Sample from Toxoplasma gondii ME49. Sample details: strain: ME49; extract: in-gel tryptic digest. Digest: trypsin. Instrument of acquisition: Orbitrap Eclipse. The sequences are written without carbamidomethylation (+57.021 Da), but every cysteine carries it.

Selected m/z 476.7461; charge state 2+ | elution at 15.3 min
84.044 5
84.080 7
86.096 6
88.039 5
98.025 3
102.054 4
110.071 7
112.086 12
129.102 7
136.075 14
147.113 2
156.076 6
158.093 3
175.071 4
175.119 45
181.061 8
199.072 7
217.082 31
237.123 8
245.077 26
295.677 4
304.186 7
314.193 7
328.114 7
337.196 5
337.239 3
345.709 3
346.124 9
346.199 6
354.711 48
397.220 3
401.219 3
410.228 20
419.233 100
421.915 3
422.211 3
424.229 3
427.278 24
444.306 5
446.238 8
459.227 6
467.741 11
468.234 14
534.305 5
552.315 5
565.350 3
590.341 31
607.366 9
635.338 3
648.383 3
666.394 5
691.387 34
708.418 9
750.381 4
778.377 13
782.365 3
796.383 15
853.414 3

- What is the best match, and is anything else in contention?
  DETYLRR
Estimated confidence: near certain, 99%

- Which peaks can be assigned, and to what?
  m/z 175.119: y1
m/z 444.306: y3
m/z 607.366: y4
m/z 304.186: y4²⁺
m/z 708.418: y5
m/z 354.711: y5²⁺
m/z 419.233: y6²⁺
m/z 245.077: b2
m/z 346.124: b3
m/z 778.377: b6
m/z 158.093: y1-NH3
m/z 314.193: y2-NH3
m/z 427.278: y3-NH3
m/z 590.341: y4-NH3
m/z 295.677: y4-NH3²⁺
m/z 691.387: y5-NH3
m/z 345.709: y5-H2O²⁺
m/z 346.199: y5-NH3²⁺
m/z 410.228: y6-H2O²⁺
m/z 328.114: b3-H2O
m/z 88.039: a1
m/z 217.082: a2
m/z 750.381: a6
m/z 467.741: prec-H2O²⁺
m/z 468.234: prec-NH3²⁺
m/z 534.305: int(TYLR)
m/z 84.044: imm. E-H2O
m/z 86.096: imm. L/I
m/z 102.054: imm. E
m/z 112.086: imm. R-NH3
m/z 136.075: imm. Y

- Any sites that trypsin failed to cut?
  1 left uncut: after R6.

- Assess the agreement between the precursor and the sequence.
  Error +0.3 ppm vs. calculated m/z 476.7460.

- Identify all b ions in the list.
  b2, b3 and b6.